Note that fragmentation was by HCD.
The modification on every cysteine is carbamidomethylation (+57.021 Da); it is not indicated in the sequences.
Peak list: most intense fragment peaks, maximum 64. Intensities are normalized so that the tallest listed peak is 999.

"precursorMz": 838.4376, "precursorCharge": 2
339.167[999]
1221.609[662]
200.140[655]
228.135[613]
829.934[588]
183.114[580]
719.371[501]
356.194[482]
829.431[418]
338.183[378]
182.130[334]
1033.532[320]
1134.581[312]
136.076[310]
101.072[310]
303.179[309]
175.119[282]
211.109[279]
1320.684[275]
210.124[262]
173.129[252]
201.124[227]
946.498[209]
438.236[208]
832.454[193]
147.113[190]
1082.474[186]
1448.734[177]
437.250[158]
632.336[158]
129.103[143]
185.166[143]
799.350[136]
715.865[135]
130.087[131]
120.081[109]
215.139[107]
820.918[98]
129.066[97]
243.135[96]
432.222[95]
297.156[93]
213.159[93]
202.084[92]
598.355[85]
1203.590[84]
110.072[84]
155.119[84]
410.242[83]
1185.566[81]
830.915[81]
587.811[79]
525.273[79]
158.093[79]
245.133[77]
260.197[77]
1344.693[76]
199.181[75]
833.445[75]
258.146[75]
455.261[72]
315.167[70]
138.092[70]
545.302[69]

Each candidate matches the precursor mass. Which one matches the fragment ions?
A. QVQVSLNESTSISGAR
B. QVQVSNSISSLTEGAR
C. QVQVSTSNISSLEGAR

It is C, QVQVSTSNISSLEGAR. Totals of matched b and y ions: 9 for A, 10 for B and 16 for C.

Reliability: confident, 99%
Peak annotations:
a(1): 101.072
GA internal: 129.066
y(1)-NH3: 158.093
IS-CO internal: 173.129
y(1): 175.119
IS-H2O internal: 183.114
a(2): 200.140
IS internal: 201.124
SN internal: 202.084
b(2)-H2O: 210.124
b(2)-NH3: 211.109
LE-CO internal: 215.139
b(2): 228.135
LE internal: 243.135
QVS-H2O internal: 297.156
y(3): 303.179
QVS internal: 315.167
b(3)-H2O: 338.183
b(3)-NH3: 339.167
b(3): 356.194
y(4): 432.222
b(4)-H2O: 437.250
b(4)-NH3: 438.236
b(4): 455.261
b(5)-NH3: 525.273
y(5): 545.302
y(6): 632.336
y(14)-H2O++: 715.865
y(7): 719.371
prec-H2O++: 829.431
prec-H2O++ isotope: 829.934
y(8): 832.454
y(9): 946.498
y(10): 1033.532
y(11): 1134.581
y(12)-H2O: 1203.590
y(12): 1221.609
y(13): 1320.684
y(14): 1448.734